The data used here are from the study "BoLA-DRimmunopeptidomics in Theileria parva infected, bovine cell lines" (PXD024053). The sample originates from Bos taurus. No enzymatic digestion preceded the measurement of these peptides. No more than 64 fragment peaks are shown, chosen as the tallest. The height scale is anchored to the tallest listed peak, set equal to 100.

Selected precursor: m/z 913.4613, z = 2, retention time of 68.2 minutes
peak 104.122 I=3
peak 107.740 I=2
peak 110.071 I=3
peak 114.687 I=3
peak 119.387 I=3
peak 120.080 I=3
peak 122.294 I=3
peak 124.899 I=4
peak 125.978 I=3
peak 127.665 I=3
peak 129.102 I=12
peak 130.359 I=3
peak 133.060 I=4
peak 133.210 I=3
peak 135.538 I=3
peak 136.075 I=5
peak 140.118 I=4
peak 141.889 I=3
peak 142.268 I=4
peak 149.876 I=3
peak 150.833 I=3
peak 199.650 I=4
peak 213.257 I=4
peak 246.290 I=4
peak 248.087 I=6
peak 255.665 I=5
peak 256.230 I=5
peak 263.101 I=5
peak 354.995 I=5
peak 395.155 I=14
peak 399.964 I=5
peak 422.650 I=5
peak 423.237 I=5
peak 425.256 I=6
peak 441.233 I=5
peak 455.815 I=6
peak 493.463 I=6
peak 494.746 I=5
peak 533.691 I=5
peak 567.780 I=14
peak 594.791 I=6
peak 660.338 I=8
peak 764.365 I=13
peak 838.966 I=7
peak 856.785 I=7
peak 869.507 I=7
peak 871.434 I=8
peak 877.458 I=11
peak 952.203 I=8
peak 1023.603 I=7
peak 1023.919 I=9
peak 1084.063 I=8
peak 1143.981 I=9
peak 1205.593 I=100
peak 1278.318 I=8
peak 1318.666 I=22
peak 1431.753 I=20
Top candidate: EQQHQLIQEALIFDN
Confidence in the match: 0.99
Mods: none
Monoisotopic mass: 1824.9006 Da
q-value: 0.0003
Peak annotations:
133.060 → y1+
248.087 → y2+
395.155 → y3+
764.365 → b6+
877.458 → b7+
567.780 → b9++
1205.593 → b10+
1318.666 → b11+
1431.753 → b12+
494.746 → b8-NH3++
594.791 → b10-NH3++
263.101 → internal FD
110.071 → imm(H)
120.080 → imm(F)